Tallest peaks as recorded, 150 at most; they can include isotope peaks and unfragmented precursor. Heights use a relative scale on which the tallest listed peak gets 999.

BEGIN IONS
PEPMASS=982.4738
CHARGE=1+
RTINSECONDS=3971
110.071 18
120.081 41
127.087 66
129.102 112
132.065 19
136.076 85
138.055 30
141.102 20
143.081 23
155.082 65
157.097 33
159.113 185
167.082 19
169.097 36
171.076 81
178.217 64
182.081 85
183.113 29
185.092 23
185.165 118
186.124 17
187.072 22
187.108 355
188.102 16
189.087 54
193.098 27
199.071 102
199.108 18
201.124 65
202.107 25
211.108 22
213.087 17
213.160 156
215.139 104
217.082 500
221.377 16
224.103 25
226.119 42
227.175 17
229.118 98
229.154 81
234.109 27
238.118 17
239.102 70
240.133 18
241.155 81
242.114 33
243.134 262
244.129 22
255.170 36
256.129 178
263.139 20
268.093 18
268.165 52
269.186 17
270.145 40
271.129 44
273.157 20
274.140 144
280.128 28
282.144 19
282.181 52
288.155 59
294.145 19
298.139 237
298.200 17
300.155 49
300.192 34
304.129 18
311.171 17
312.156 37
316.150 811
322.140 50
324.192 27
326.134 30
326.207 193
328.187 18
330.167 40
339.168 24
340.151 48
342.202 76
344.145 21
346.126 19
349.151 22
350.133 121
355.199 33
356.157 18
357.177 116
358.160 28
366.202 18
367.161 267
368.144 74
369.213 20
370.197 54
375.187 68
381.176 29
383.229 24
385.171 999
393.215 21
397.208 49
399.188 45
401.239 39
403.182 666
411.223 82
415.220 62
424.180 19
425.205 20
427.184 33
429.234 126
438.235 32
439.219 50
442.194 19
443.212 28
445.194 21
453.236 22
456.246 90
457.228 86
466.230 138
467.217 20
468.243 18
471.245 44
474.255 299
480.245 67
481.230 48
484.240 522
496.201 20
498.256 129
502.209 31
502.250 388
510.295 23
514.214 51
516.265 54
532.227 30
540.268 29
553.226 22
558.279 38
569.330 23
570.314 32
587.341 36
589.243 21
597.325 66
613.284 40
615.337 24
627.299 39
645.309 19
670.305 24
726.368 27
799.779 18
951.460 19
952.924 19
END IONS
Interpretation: SVSEVIEGY
Match probability: 99%
Modifications: none
Chemical formula: C43H67N9O17
Backbone bonds with an ion: 7 of 8
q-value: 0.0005
Protein match: T-complex protein 1 subunit theta (CCT8, P50990)
Species: Homo sapiens
Neutral mass: 981.467 Da
Assignments: 136.08: imm. Y | 159.11: a2 | 182.08: y1 | 187.11: b2 | 239.10: y2 | 274.14: b3 | 282.14: int IEG-H2O | 298.14: int VSE-H2O | 300.16: int IEG | 316.15: int VSE | 324.19: int EVI-H2O | 342.20: int EVI | 350.13: y3-H2O | 368.14: y3 | 375.19: a4 | 385.17: b4-H2O | 403.18: b4 | 415.22: int VSEV | 429.23: int SEVI | 471.25: int EVIE | 474.26: a5 | 481.23: y4 | 484.24: b5-H2O | 502.25: b5 | 587.34: a6 | 597.33: b6-H2O | 615.34: b6 | 726.37: b7-H2O

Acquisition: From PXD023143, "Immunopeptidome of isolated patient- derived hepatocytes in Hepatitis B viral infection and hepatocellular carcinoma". Organism: Homo sapiens. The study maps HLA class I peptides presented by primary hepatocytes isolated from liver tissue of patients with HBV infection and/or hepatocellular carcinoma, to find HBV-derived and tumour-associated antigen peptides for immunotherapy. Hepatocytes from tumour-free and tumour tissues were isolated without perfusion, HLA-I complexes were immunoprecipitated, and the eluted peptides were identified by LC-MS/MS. The sample: extract: HLA-I bound peptides (immunoprecipitation). Enzyme field: none; sample not digested. Precursors were fragmented using HCD; instrument: Orbitrap Fusion Lumos.